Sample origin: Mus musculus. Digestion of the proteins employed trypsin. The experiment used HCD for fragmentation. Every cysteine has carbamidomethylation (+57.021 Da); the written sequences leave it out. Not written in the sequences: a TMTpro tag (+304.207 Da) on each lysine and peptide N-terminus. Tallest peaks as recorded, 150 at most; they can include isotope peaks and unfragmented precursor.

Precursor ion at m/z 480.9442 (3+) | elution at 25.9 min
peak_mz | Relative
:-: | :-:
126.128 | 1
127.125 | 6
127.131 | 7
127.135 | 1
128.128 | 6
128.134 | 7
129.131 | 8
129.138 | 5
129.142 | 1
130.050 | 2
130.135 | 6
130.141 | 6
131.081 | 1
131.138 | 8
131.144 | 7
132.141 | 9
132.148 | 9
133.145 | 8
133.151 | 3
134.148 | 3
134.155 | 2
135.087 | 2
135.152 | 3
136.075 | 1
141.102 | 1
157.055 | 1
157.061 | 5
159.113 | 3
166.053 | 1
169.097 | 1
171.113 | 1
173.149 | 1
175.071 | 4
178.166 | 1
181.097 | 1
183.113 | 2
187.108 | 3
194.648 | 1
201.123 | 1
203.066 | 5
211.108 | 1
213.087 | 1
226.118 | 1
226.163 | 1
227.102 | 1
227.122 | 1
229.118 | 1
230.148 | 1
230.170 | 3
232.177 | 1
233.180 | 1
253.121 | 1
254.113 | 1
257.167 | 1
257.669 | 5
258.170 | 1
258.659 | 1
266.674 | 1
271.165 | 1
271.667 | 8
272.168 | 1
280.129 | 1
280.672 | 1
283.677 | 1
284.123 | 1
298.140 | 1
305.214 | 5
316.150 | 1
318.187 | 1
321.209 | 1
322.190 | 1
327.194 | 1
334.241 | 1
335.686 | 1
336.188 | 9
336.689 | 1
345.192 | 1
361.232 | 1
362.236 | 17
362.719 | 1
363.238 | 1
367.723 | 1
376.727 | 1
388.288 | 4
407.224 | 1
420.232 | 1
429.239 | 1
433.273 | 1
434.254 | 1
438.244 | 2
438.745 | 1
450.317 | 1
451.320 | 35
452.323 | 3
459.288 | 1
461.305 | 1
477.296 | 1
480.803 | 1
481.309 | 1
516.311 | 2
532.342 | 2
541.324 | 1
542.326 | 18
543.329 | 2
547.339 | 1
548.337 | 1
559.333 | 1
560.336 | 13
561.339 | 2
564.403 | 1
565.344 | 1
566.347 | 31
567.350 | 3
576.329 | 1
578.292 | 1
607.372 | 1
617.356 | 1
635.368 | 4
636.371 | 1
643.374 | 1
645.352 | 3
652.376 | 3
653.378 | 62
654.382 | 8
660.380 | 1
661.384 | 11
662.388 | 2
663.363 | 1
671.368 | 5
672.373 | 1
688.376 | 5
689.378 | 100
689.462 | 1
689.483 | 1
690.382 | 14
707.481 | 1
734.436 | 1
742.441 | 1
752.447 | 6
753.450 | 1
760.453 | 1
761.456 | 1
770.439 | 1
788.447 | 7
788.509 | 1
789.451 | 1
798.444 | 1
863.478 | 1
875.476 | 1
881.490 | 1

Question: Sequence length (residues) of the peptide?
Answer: 8 residues.

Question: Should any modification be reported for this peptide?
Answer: No modifications to list.

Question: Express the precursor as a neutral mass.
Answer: Using (m/z − 1.00728) × 3, the mass is 1439.811 Da.

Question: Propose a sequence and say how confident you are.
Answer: GPTEVSDK - very strong, 99%

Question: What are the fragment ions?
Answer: 126.128 = tag reporter | 127.125 = tag reporter | 127.131 = tag reporter | 127.135 = tag reporter | 128.128 = tag reporter | 128.134 = tag reporter | 129.131 = tag reporter | 129.138 = tag reporter | 129.142 = tag reporter | 130.135 = tag reporter | 130.141 = tag reporter | 131.138 = tag reporter | 131.144 = tag reporter | 132.141 = tag reporter | 132.148 = tag reporter | 133.145 = tag reporter | 133.151 = tag reporter | 134.148 = tag reporter | 134.155 = tag reporter | 135.152 = tag reporter | 159.113 = VS-CO internal | 169.097 = VS-H2O internal | 175.071 = SD-CO internal | 187.108 = VS internal | 201.123 = EV-CO internal | 203.066 = SD internal | 211.108 = EV-H2O internal | 226.163 = y1^2+ | 229.118 = EV internal | 283.677 = y2^2+ | 298.140 = EVS-H2O internal | 305.214 = whole tag | 316.150 = EVS internal | 318.187 = y3-H2O^2+ | 327.194 = y3^2+ | 334.241 = a1 | 362.236 = b1 | 363.238 = b1 isotope | 367.723 = y4-H2O^2+ | 376.727 = y4^2+ | 451.320 = y1 | 452.323 = y1 isotope | 459.288 = b2 | 532.342 = a3 | 542.326 = b3-H2O | 543.329 = b3-H2O isotope | 548.337 = y2-H2O | 560.336 = b3 | 561.339 = b3 isotope | 566.347 = y2 | 567.350 = y2 isotope | 635.368 = y3-H2O | 636.371 = y3-H2O isotope | 653.378 = y3 | 654.382 = y3 isotope | 661.384 = a4 | 662.388 = a4 isotope | 671.368 = b4-H2O | 672.373 = b4-H2O isotope | 689.378 = b4 | 690.382 = b4 isotope | 734.436 = y4-H2O | 752.447 = y4 | 753.450 = y4 isotope | 760.453 = a5 | 761.456 = a5 isotope | 770.439 = b5-H2O | 788.447 = b5 | 789.451 = b5 isotope | 863.478 = y5-H2O | 875.476 = b6 | 881.490 = y5

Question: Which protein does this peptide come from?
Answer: UPF0729 protein C18orf32 homolog (Q91WE4), residues 62 to 69.